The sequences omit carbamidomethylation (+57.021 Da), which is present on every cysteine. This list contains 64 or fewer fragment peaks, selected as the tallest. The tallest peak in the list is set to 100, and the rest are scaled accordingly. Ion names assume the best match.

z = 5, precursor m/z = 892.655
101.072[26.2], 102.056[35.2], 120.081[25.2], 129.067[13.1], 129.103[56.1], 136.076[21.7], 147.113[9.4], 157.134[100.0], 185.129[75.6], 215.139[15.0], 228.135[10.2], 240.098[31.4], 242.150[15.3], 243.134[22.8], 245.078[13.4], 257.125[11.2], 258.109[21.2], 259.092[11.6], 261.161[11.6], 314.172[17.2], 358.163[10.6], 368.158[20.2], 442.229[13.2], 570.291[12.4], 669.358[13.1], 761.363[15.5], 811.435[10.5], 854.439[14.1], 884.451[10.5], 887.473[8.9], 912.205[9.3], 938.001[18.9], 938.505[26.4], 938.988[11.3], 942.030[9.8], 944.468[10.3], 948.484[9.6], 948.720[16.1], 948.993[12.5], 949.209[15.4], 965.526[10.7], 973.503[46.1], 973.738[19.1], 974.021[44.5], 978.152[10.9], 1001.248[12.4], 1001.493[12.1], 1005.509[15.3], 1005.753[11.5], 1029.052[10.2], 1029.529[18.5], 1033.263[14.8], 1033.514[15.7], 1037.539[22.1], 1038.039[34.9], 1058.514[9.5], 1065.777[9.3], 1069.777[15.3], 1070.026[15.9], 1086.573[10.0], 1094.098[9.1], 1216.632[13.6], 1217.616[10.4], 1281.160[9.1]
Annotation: 157.134 a2; 185.129 b2; 129.103 y1-18; 102.056 E immonium; 1038.039 y18^2+ isotope; 938.505 y16^2+ isotope; 101.072 Q immonium; 1037.539 y18^2+; 938.001 y16^2+; 314.172 b3; 442.229 b4; 669.358 b6; 570.291 b5; 358.163 internal-VEE; 1029.052 y18-17^2+; 948.484 y8; 147.113 y1; 1094.098 y19^2+; 887.473 y15^2+
Sequences that fit:
1) ALEQQVEEMKTQLEELEDELQATEDAKLRLEVNLQAM(+15.99)K [90%]
Modifications: oxidation on M37; Elemental formula: C188H316N50O70S2; Cleavages seen: 11 of 37; Organism: Homo sapiens; Observed mass: 4458.239 Da; Order not shown by the fragments: A1-L2, E7-E19, Q21-A22, E24-L30, E31-M37

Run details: The sample was sourced from Homo sapiens. For digestion, trypsin was used. MS2 fragmentation method: HCD.